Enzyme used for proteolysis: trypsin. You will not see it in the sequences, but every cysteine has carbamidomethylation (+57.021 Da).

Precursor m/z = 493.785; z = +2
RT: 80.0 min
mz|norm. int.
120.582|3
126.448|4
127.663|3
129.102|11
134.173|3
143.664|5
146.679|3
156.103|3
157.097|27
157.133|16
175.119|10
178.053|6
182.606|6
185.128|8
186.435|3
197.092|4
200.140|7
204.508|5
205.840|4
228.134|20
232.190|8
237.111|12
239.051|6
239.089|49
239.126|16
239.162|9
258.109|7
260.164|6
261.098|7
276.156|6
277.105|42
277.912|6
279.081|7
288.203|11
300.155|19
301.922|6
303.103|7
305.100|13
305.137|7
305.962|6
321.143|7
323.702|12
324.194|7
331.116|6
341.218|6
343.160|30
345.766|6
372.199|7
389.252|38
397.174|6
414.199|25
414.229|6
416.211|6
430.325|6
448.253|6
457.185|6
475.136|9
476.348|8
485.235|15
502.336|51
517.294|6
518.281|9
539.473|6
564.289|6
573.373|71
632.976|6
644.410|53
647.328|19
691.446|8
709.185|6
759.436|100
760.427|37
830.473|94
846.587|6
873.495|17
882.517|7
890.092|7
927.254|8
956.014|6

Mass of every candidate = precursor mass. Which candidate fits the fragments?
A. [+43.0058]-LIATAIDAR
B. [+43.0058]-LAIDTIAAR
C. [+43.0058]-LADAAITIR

(C)

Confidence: 0.90
Explained peaks:
759.436  y_7
830.473  y_8
573.373  y_5
644.410  y_6
502.336  y_4
389.252  y_3
343.160  b_3
157.097  b_1
414.199  b_4
228.134  b_2
157.133  internal AI-CO
485.235  b_5
129.102  a_1
288.203  y_2
175.119  y_1
185.128  internal AI
200.140  a_2
258.109  internal ADA